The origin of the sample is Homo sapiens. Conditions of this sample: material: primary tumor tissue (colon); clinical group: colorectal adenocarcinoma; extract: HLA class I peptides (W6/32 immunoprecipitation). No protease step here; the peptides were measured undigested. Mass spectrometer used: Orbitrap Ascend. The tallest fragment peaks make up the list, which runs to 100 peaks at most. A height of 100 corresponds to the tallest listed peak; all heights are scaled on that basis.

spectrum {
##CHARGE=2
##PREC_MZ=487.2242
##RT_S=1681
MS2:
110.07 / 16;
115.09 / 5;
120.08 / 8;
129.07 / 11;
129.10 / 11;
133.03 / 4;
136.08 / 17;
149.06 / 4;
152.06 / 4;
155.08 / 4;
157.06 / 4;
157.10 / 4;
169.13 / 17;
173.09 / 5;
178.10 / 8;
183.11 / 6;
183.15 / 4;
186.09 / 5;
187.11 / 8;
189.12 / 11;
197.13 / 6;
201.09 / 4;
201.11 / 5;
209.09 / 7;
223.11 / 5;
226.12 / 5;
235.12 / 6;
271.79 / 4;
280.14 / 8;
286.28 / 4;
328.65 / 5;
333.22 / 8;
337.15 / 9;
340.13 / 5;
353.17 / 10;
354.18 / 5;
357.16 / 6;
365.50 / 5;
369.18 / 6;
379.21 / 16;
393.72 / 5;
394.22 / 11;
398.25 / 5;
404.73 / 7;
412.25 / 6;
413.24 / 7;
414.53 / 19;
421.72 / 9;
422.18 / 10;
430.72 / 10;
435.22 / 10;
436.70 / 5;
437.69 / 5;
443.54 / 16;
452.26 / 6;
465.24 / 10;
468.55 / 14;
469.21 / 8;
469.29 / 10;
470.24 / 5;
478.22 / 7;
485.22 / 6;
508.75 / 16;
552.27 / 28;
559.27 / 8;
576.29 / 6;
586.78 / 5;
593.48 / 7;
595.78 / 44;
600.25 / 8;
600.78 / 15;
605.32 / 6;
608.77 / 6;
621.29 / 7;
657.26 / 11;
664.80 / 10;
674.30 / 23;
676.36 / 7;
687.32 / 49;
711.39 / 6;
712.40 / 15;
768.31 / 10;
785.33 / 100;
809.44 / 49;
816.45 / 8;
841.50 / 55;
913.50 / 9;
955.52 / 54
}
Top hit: MPQQDGQVA - 95%
Modified residues: none | Formula: C39H64N12O15S | Calculated mass: 972.4335 Da | Error: +0.4 ppm | Explained intensity: 16% | Cleavages seen: 5 of 8 | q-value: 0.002 | Source protein: Neurogenic locus notch homolog protein 2 (NOTCH2, Q04721) | Protein's organism: Homo sapiens | Measured neutral mass: 972.434 Da
Fragment ions:
189.12,y2 +VA
357.16,b3 +MPQ
485.22,b4 +Q
600.25,b5 +D
657.26,b6 +G
785.33,b7 +Q
768.31,b7-NH3
201.11,a2
478.22,precursor-H2O^2